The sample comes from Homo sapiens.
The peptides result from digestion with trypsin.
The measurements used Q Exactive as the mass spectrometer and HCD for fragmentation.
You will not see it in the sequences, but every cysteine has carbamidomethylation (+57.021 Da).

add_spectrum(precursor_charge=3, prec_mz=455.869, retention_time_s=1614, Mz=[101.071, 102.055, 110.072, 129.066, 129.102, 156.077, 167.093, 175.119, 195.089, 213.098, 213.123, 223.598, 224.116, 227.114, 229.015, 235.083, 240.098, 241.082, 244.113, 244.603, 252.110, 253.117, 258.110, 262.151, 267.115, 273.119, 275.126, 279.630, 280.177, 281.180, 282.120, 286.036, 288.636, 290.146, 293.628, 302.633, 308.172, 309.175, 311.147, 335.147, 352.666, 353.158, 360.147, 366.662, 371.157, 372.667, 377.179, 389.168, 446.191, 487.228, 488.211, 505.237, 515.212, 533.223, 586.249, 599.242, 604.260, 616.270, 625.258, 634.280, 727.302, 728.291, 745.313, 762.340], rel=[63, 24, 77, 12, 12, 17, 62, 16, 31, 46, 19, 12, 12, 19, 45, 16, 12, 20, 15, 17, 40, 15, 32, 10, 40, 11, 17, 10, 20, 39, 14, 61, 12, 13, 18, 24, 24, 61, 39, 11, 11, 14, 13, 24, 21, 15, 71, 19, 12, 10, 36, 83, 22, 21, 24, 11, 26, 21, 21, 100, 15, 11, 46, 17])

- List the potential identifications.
  NHHGSAQEQSRD
Match confidence: 99%

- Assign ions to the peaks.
  * 101.07 = immonium Q
* 102.06 = immonium E
* 110.07 = immonium H
* 195.09 = b3++
* 223.60 = b4++
* 224.12 = a2+
* 235.08 = b2-NH3+
* 252.11 = b2+
* 258.11 = b5-H2O++
* 267.12 = b5++
* 273.12 = y2-NH3+
* 275.13 = HH internal
* 282.12 = HGS internal
* 290.15 = y2+
* 293.63 = b6-H2O++
* 302.63 = b6++
* 353.16 = HGSA internal
* 366.66 = b7++
* 371.16 = b3-H2O+
* 372.67 = y6-H2O++
* 377.18 = y3+
* 389.17 = b3+
* 446.19 = b4+
* 487.23 = y4-H2O+
* 488.21 = y4-NH3+
* 505.24 = y4+
* 515.21 = b5-H2O+
* 533.22 = b5+
* 586.25 = b6-H2O+
* 604.26 = b6+
* 616.27 = y5-H2O+
* 634.28 = y5+
* 745.31 = y6-NH3+
* 762.34 = y6+